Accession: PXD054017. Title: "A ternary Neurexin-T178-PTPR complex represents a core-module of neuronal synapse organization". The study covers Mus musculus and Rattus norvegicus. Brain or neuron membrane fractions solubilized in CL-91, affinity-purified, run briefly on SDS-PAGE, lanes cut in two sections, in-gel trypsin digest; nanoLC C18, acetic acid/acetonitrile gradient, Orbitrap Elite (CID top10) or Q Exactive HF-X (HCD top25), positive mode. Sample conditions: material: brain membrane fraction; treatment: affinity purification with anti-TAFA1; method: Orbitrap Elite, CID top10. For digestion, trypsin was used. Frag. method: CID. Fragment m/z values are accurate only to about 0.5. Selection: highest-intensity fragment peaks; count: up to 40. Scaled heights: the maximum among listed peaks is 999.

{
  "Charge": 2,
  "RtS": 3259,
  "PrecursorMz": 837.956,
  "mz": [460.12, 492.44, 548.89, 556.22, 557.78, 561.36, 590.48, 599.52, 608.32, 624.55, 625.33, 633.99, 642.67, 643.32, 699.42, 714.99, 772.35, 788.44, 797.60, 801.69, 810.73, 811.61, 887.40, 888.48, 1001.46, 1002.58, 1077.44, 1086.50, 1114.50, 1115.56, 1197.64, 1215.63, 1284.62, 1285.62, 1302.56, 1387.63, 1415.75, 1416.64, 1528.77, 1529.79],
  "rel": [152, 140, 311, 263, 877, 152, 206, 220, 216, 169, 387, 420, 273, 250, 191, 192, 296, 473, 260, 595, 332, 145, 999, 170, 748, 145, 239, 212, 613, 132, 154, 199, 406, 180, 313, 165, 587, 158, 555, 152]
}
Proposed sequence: RLNTASEDNLTSLLK
Confidence: near certain
Modifications: none
Elemental formula: C70H123N21O26
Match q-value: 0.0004
Matched peaks: 561.36 y5 | 788.44 y7 | 556.22 b5 | 643.32 b6 | 772.35 b7 | 887.40 b8 | 1001.46 b9 | 1114.50 b10 | 557.78 b10(2+) | 1215.63 b11 | 608.32 b11(2+) | 1302.56 b12 | 1415.75 b13 | 1528.77 b14 | 1387.63 y13-H2O | 625.33 b6-H2O | 1197.64 b11-H2O | 1284.62 b12-H2O | 1086.50 a10 | 888.48 b8+i | 1002.58 b9+i | 1115.56 b10+i | 1416.64 b13+i | 1529.79 b14+i